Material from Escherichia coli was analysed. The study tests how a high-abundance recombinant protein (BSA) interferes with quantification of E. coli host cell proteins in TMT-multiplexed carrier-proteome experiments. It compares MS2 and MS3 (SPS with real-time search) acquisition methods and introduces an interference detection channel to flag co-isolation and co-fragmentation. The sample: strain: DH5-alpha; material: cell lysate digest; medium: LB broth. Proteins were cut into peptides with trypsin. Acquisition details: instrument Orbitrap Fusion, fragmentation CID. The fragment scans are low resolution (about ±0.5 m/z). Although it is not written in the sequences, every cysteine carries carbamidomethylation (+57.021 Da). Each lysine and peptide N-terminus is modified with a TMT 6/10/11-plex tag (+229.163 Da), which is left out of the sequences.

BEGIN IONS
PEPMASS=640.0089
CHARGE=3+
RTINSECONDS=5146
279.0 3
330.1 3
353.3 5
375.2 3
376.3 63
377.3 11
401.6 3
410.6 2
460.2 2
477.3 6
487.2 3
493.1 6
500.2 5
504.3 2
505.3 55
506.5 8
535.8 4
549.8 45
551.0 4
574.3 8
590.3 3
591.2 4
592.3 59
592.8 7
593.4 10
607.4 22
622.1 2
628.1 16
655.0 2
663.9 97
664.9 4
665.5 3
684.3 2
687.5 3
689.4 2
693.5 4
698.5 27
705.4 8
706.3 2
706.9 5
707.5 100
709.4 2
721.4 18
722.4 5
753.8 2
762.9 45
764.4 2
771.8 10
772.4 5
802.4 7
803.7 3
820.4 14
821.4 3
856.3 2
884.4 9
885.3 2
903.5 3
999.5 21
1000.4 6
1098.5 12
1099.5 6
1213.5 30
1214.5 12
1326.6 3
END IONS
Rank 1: FTGWYDVDLSEK
Conf.: 99%
Not ruled out: none
Mods: only the fixed ones
Calculated mass: 1916.9926 Da
Precursor error: +6.4 ppm
Cleavages seen: 8 of 11
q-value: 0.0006
Source protein: 2,3-bisphosphoglycerate-dependent phosphoglycerate mutase (gpmA, P62709)
Precursor neutral mass: 1917.005 Da
Order taken from the database: F1-W4
Labelled peaks: y4++ 353.3, y1 376.3, y2-H2O 487.2, b6++ 500.2, y2 505.3, y2 isotope 506.5, b7++ 549.8, y3-H2O 574.3, y8-H2O++ 590.3, y3 592.3, b8++ 607.4, b9-H2O++ 655.0, b9++ 663.9, y4-H2O 687.5, b10-H2O++ 698.5, y4 705.4, y4 isotope 706.3, b10++ 707.5, b4 721.4, b4 isotope 722.4, b11-H2O++ 762.9, b11++ or y11++ 771.8, y5-H2O 802.4, y5 820.4, y5 isotope 821.4, b5 884.4, b5 isotope 885.3, b6 999.5, b6 isotope 1000.4, b7 1098.5, b7 isotope 1099.5, b8 1213.5, b8 isotope 1214.5, b9 1326.6